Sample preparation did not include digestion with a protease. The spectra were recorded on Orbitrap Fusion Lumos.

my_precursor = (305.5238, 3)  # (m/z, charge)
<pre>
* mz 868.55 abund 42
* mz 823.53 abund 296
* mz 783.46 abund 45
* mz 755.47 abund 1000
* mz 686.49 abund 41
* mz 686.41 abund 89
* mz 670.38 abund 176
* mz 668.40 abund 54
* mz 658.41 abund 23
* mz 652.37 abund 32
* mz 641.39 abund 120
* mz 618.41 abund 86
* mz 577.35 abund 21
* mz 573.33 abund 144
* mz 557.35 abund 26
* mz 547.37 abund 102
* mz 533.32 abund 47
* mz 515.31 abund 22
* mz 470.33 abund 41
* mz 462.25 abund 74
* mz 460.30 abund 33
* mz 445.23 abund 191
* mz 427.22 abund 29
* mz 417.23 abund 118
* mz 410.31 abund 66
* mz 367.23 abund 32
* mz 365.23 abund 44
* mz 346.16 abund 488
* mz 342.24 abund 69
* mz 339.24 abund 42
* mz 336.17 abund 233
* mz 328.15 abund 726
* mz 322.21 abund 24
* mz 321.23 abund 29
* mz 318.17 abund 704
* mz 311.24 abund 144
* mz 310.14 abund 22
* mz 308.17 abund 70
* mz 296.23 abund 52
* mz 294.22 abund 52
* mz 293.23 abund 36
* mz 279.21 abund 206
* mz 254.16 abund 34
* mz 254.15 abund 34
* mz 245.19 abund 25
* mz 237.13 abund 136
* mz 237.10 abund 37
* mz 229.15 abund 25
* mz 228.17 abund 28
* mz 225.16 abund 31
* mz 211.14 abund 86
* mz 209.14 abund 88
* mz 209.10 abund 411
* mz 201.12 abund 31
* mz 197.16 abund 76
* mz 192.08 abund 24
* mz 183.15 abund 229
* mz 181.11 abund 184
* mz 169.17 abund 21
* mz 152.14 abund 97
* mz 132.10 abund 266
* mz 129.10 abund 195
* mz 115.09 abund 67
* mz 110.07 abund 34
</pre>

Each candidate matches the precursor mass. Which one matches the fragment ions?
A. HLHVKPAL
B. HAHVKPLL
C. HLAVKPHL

B

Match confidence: almost certain, 99%
Fragment annotation: 110.07 [imm(H)]; 132.10 [y1]; 181.11 [a2]; 183.15 [int(PL-CO)]; 209.10 [b2]; 209.14 [int(HV-CO)]; 211.14 [int(PL)]; 228.17 [int(VK)]; 237.13 [int(HV)]; 245.19 [y2]; 308.17 [int(AHV)]; 318.17 [a3]; 328.15 [b3-H2O]; 339.24 [int(KPL)]; 342.24 [y3]; 346.16 [b3]; 365.23 [int(HVK)]; 417.23 [a4]; 427.22 [b4-H2O]; 445.23 [b4]; 470.33 [y4]; 573.33 [b5]; 652.37 [b6-H2O]; 670.38 [b6]; 755.47 [a7]; 783.46 [b7]